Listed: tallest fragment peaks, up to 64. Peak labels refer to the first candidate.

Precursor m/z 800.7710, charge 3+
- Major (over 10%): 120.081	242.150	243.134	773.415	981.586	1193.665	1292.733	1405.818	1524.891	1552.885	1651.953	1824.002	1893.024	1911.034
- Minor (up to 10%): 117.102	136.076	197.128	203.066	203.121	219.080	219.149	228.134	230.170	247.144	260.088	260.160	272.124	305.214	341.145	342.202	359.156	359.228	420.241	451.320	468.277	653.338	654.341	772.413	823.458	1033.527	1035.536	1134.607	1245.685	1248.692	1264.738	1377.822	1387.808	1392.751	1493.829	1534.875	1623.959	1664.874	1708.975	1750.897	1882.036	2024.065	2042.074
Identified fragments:
* 260.160 = y2 +QL
* 359.228 = y3 +V
* 420.241 = b1 +[TMTpro]-D
* 981.586 = b3 +K[TMTpro]E
* 1193.665 = b5 +PD
* 1292.733 = b6 +V
* 1405.818 = b7 +L
* 1552.885 = b8 +F
* 1651.953 = b9 +V
* 1708.975 = b10 +G
* 1824.002 = b11 +D
* 1911.034 = b12 +S
* 2042.074 = b13 +M
* 242.150 = y2-18
* 243.134 = y2-17
* 342.202 = y3-17
* 1387.808 = b7-18
* 1534.875 = b8-18
* 1893.024 = b12-18
* 2024.065 = b13-18
* 1264.738 = a6
* 1377.822 = a7
* 1524.891 = a8
* 1623.959 = a9
* 203.066 = DS internal
* 219.080 = SM internal
* 219.149 = FV-28 internal
* 228.134 = VQ internal
* 247.144 = FV internal
* 260.088 = GDS internal
* 272.124 = VGD internal
* 359.156 = VGDS internal
* 120.081 = immonium F
* 305.214 = intact tag
Best match: [TMTpro]-DK[TMTpro]EPDVLFVGDSMVQL [very strong]
Modified residues: a TMTpro tag on the N-terminus and a TMTpro tag on K2
Error: +0.3 ppm
Matched intensity: 88%
Cleavages seen: 12 of 15
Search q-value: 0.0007
Protein match: Platelet-activating factor acetylhydrolase IB subunit alpha2 (Pafah1b2, O35264)
Protein's organism: Rattus norvegicus
Neutral mass: 2399.291 Da

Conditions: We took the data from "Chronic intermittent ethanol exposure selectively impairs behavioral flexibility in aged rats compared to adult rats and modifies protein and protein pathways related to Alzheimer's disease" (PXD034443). Sample species: Rattus norvegicus. Experimental condition: material: hippocampus; time: aged (70 weeks old at start); tmt mix: ethanol gavage and water gavage rats; fraction: 21. The peptides come from proteins digested with trypsin. Spectra were acquired on Q Exactive HF.